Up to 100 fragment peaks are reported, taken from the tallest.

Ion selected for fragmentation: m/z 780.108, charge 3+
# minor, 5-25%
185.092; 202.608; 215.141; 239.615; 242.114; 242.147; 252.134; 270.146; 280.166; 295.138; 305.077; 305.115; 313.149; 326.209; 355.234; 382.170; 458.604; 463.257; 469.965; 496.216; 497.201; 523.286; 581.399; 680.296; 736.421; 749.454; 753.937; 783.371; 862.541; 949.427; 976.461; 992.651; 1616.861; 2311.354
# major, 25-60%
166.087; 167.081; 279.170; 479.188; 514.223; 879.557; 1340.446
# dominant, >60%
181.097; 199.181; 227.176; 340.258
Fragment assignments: 166.087 -> y1 +F, 279.170 -> y2 +L, 463.257 -> y4 +PS, 976.461 -> y10, 227.176 -> b2 +LL, 340.258 -> b3 +L, 581.399 -> b5 +LQ, 879.557 -> b8 +LNA, 992.651 -> b9 +L, 862.541 -> b8-17, 199.181 -> a2, 242.114 -> PGS internal, 252.134 -> PTA-18 internal, 270.146 -> PTA internal, 313.149 -> APGS internal, 355.234 -> LLQ internal, 514.223 -> PGSASN internal
Hits:
* LLLLQLNALTPTAPGSASNPSLF (highly likely)
Mods: none
Molecular formula: C107H176N26O32
Share of listed intensity explained: 50%
Bond coverage: 9 of 22
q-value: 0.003
Residues whose order the peaks leave open: L4-Q5, L6-A8, T10-A13, P14-N19, P20-S21

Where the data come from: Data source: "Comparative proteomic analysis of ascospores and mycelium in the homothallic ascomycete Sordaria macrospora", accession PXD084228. Sample from Sordaria macrospora. Mycelium (liquid SWG, 4 days) or ascospores (solid SWG, 9-12 days) ground in liquid nitrogen, lysed; 12% SDS-PAGE lanes cut into 6 slices, in-gel digestion, C18 STAGE tips; nanoLC C18 on Q Exactive HF, data-dependent top-10 HCD. The sample: genotype: wild type; medium: SWG medium. For digestion, trypsin was used. MS2 spectra: HCD, acquired on Q Exactive HF.